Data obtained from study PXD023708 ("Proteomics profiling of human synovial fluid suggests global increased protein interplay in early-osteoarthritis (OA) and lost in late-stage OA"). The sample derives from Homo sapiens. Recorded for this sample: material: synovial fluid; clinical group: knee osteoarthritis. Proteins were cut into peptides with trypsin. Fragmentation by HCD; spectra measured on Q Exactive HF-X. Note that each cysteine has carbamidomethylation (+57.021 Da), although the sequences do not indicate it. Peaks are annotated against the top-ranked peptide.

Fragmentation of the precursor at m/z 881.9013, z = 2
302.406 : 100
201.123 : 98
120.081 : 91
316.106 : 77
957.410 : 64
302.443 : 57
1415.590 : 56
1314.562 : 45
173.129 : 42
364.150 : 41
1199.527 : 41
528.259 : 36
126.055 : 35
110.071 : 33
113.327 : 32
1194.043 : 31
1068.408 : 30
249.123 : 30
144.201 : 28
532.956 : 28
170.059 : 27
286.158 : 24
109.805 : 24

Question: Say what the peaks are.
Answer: [(316.106, "y2"), (528.259, "y4"), (957.410, "y8"), (1199.527, "y10"), (1314.562, "y11"), (201.123, "b2"), (173.129, "a2"), (249.123, "FT internal"), (364.150, "FTD internal"), (110.071, "imm(H)"), (120.081, "imm(F)")]

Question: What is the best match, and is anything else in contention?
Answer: SLFTDLEAENDVLHC
Match confidence: near certain, 99%

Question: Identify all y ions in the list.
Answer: y2, y4, y8, y10 and y11.

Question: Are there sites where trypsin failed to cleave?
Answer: No, none.